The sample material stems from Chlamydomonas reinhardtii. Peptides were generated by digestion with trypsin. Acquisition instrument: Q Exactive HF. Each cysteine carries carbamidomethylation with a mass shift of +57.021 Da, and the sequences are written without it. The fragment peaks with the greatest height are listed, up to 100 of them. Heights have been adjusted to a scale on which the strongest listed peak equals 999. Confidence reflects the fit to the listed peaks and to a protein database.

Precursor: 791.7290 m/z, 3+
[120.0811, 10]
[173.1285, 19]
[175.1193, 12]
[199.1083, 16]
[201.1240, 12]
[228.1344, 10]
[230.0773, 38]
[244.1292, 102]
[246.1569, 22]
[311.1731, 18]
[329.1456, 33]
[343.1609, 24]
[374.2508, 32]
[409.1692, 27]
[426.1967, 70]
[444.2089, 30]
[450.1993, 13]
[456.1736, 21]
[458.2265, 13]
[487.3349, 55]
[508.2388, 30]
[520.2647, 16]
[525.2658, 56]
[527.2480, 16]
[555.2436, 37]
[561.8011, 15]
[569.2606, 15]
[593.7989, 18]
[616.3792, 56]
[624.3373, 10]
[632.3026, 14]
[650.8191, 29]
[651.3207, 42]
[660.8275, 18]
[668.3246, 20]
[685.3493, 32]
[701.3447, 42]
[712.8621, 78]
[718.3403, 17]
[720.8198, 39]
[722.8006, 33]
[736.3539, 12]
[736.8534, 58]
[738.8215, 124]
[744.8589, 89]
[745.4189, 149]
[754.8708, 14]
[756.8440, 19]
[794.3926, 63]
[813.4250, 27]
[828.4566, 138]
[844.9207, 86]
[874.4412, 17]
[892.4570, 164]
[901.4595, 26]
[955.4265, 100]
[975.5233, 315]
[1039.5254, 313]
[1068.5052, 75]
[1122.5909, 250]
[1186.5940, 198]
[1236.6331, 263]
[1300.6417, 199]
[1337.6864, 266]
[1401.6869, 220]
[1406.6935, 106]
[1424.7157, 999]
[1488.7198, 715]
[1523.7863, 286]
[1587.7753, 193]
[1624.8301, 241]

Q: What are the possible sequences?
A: SGVVDNLTVSTNFFM[Oxidation]EELKAR [0.99]

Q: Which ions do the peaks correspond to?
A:
175.1193 → y1
246.1569 → y2
374.2508 → y3
487.3349 → y4
616.3792 → y5
745.4189 → y6
892.4570 → y7
1039.5254 → y8
520.2647 → y8^2
1186.5940 → y9
593.7989 → y9^2
1300.6417 → y10
650.8191 → y10^2
1401.6869 → y11
701.3447 → y11^2
1488.7198 → y12
744.8589 → y12^2
1587.7753 → y13
794.3926 → y13^2
844.9207 → y14^2
901.4595 → y15^2
244.1292 → b3
458.2265 → b5
685.3493 → b7
828.4566 → y7-CH4SO
874.4412 → y7-H2O
975.5233 → y8-CH4SO
1122.5909 → y9-CH4SO
561.8011 → y9-CH4SO^2
1236.6331 → y10-CH4SO
1337.6864 → y11-CH4SO
1424.7157 → y12-CH4SO
712.8621 → y12-CH4SO^2
736.3539 → y12-NH3^2
1523.7863 → y13-CH4SO
1624.8301 → y14-CH4SO
555.2436 → b6-NH3
668.3246 → b7-NH3
173.1285 → int(TV-CO)
201.1240 → int(TV)
228.1344 → int(NL)
230.0773 → int(DN)
329.1456 → int(VDN)
343.1609 → int(DNL)
444.2089 → int(DNLT)
450.1993 → int(STNF)
120.0811 → imm(F)
651.3207 → y10^2 M+1

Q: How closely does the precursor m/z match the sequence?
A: By calculation the m/z is 791.7300, which means an error of -1.3 ppm.

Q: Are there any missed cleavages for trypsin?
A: Number missed: 1, directly after K19.